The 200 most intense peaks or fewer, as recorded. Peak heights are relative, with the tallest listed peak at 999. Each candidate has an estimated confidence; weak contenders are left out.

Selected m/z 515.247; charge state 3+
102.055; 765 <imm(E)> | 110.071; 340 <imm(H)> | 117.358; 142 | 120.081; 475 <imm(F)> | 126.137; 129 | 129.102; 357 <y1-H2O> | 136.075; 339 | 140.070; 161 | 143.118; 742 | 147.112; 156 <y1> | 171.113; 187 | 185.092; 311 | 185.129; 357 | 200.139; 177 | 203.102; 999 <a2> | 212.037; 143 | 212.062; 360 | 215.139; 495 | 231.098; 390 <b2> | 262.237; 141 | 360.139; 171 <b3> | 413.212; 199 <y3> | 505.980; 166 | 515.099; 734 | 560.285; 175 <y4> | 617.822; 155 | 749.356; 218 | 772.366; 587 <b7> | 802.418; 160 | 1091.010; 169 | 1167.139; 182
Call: TEELGIEPDFHEK
Conf.: secure
Elemental formula: C68H102N16O25
Calculated mass: 1542.7202 Da
Matched intensity: 46%
Neutral mass: 1542.719 Da
Residues the ladder does not order: T1-E2, L4-E7, P8-D9, H11-E12

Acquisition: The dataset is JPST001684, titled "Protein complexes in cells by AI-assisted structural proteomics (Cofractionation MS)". Taxon: Bacillus subtilis subsp. subtilis str. 168. Experimental condition: strain: 168. The proteins were cleaved with trypsin. Which instrument? Q Exactive.